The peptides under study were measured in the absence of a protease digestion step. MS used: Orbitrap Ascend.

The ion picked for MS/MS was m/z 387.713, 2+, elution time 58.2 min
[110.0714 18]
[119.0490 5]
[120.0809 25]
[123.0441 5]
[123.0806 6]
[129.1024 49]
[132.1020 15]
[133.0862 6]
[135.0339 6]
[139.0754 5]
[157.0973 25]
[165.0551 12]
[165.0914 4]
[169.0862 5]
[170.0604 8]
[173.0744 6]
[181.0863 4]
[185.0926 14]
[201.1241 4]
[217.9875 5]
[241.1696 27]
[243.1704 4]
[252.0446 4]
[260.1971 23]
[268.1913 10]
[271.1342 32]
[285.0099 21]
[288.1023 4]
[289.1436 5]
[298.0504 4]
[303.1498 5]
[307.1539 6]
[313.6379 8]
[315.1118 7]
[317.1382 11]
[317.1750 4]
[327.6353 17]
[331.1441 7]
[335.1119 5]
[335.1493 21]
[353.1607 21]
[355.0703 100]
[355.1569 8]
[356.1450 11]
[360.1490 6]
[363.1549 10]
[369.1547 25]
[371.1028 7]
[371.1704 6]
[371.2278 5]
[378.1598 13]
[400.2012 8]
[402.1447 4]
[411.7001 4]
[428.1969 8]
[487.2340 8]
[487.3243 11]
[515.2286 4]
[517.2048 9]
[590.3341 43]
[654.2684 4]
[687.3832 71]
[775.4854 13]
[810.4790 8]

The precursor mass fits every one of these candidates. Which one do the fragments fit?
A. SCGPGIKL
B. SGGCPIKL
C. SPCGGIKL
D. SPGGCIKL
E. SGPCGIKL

Result: C, SPCGGIKL. The matched b and y ions number 5 for A, 5 for B, 9 for C, 7 for D and 5 for E.

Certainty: firm
Matched peaks: y1 +L at 132.1020 | y2 +K at 260.1971 | y5 +GGI at 487.3243 | y6 +C at 590.3341 | y7 +P at 687.3832 | b2 +SP at 185.0926 | b3 +C at 288.1023 | b5 +GG at 402.1447 | b6 +I at 515.2286 | y2-NH3 at 243.1704 | a2 at 157.0973 | a6 at 487.2340 | internal PCGG at 315.1118 | internal CGGI at 331.1441 | internal PCGGI at 428.1969